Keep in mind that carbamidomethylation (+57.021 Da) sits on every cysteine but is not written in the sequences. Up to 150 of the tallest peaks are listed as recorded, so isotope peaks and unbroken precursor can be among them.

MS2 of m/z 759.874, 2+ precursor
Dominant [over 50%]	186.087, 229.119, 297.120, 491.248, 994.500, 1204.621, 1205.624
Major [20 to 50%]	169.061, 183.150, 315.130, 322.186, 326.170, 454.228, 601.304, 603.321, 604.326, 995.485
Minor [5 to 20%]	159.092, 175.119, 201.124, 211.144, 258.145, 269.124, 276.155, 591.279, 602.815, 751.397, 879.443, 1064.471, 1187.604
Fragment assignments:
- y2 +EK, 276.155
- y4 +SQ, 491.248
- y5 +I, 604.326
- y6 +F, 751.397
- y10, 1204.621
- y10++, 602.815
- b3 +EGQ, 315.130
- y2-H2O, 258.145
- y10-NH3, 1187.604
- b2-H2O, 169.061
- b3-H2O, 297.120
- int. PL-CO, 183.150
- int. GQ, 186.087
- int. IS, 201.124
- int. PL, 211.144
- int. LD, 229.119
- int. PLD, 326.170
- int. QPLD, 454.228
- y10 iso1, 1205.624
Best match: EGQPLDQFISQEK
Certainty: near certain
Other contenders: none close
Molecular formula: C66H103N17O24
Share of listed intensity explained: 74%
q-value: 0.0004
Observed mass: 1517.733 Da

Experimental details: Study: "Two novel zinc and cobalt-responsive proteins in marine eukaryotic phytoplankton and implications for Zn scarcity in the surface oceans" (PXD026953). Sample details: organism: Thalassiosira pseudonana; strain: CCMP1335; material: whole cells; treatment: cobalt added (no zinc); time: log phase; medium: EDTA-buffered trace metal seawater medium. The peptides result from digestion with trypsin. The data come from Q Exactive.